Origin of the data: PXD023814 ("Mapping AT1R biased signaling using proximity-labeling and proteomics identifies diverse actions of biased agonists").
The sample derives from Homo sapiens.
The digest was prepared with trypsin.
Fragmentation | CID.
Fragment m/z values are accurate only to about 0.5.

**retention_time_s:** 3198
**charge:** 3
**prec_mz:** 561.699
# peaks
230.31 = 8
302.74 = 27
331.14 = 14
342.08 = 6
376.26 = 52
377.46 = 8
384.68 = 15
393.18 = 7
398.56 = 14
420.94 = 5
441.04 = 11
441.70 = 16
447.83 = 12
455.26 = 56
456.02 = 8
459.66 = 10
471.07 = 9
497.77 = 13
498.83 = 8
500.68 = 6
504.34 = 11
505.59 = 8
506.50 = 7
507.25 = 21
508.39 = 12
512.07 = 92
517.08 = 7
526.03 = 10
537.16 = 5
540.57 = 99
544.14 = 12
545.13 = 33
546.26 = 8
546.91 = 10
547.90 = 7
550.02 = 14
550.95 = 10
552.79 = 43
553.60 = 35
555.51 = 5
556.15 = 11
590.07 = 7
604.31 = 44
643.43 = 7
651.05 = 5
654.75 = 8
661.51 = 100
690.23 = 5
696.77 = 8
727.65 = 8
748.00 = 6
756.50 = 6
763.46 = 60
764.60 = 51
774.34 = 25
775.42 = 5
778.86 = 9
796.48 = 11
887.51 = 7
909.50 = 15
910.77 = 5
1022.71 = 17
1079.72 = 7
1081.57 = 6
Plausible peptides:
1. [TMT6plex]-TRPVIILGPMK[TMT6plex]: 99%
Modified residues: a TMT 6/10/11-plex tag on the N-terminus and a TMT 6/10/11-plex tag on K11
Formula: C72[13C]8H141N17[15N]2O17S
Calculated monoisotopic mass: 1682.0683 Da
Intensity explained: 53%
Measured neutral mass: 1682.075 Da
Termini: one end was not made by the enzyme
Stretches of unproven order: R2-V4
Explained peaks: 661.51 y4, 540.57 b8^2+, 512.07 b7^2+, 455.26 b6^2+, 376.26 y1, 604.31 y3, 302.74 y3^2+, 774.34 y5, 507.25 y2, 1022.71 b7, 909.50 b6, 398.56 b5^2+, 331.14 b1, 796.48 b5, 654.75 b10^2+, 377.46 y1 isotope, 1079.72 b8, 887.51 y6, 342.08 b4^2+, 500.68 y7^2+, 775.42 y5 isotope